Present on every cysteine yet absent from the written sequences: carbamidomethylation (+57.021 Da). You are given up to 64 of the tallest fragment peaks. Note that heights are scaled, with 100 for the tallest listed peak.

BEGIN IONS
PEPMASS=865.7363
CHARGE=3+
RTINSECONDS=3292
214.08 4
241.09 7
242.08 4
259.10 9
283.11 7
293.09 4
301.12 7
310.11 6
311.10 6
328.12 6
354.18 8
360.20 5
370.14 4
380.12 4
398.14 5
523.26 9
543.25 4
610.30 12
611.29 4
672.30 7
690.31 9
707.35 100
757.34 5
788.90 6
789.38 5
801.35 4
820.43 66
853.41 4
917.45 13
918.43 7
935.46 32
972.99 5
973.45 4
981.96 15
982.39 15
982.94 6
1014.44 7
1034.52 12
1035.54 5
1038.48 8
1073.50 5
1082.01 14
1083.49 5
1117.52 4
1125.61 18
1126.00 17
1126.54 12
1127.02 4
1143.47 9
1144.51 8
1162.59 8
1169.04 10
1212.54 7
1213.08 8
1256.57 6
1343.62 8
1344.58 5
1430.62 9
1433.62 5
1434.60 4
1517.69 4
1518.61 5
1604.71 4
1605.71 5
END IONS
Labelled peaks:
360.20: y3 +ANR
523.26: y4 +Y
610.30: y5 +S
707.35: y6 +P
354.18: y6^2
820.43: y7 +L
935.46: y8 +D
1034.52: y9 +V
1162.59: y10 +Q
788.90: y13^2 +REE
853.41: y14^2 +E
917.45: y15^2 +Q
981.96: y16^2 +E
1082.01: y18^2 +SL
1169.04: y20^2 +SS
259.10: b3 +GNS
1433.62: b13
690.31: y6-NH3
918.43: y8-NH3
973.45: y16-NH3^2
1073.50: y18-NH3^2
241.09: b3-H2O
242.08: b3-NH3
328.12: b4-H2O
543.25: internal EQER
Peptide call: GNSSSSLEQEREEQVDLPSYANR
Confidence in the match: 0.99
PTMs: none
Monoisotopic mass: 2594.1845 Da
Mass error: +1.0 ppm
Share of listed intensity explained: 59%
Source protein: Regulatory protein MsrR (SP_1368, A0A0H2UQH2)
Protein positions: 45-67
Species: Streptococcus pneumoniae
Order not fixed by the main ion series: G1-S3, S6-L7, R11-E13, A21-R23

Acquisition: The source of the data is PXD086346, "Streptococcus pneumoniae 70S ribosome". Sample species: Streptococcus pneumoniae TIGR4. The study checks for ribosomal protein bL27 and its N-terminal processing in purified 70S ribosomes of Streptococcus pneumoniae. Ribosomes from wild-type TIGR4 are compared with those from a TIGR4 mutant lacking the Prp protease, one run each. Sample conditions: strain: TIGR4; material: purified 70S ribosome; genotype: wild type; extract: in-gel trypsin digest, three gel slices. Protease: trypsin. Mass spectrometer: Q Exactive HF.